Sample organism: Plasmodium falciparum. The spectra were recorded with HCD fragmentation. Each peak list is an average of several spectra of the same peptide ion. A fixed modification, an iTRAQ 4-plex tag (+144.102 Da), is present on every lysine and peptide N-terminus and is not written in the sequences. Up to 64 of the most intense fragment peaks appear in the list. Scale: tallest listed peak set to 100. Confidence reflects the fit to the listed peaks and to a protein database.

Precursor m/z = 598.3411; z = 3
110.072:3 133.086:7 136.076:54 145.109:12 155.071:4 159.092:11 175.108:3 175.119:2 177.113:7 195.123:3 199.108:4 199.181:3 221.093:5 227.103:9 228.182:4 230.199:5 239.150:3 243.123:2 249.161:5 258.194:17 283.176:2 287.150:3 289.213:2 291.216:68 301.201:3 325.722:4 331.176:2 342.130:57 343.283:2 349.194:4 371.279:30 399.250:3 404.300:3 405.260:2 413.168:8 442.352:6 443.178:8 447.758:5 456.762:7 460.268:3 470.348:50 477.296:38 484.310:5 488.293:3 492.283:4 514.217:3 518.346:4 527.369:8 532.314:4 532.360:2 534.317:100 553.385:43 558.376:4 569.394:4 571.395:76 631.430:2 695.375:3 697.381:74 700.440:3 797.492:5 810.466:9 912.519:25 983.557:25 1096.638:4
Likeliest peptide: IIVTPEDALYGWK
How sure: 99%
Alternative assignments: none in contention
Calculated monoisotopic mass: 1792.0015 Da
Assignments:
m/z 136.076: imm. Y
m/z 145.109: intact tag
m/z 159.092: imm. W
m/z 199.108: internal TP
m/z 221.093: internal YG
m/z 227.103: internal PE
m/z 230.199: a1
m/z 239.150: y2^2
m/z 258.194: b1
m/z 291.216: y1
m/z 342.130: internal PED
m/z 343.283: a2
m/z 349.194: y4^2
m/z 371.279: b2
m/z 413.168: internal PEDA
m/z 442.352: a3
m/z 443.178: internal TPED
m/z 460.268: y2-17
m/z 470.348: b3
m/z 477.296: y2
m/z 534.317: y3
m/z 553.385: b4-18
m/z 571.395: b4
m/z 697.381: y4
m/z 797.492: b6
m/z 810.466: y5
m/z 912.519: b7
m/z 983.557: b8
m/z 1096.638: b9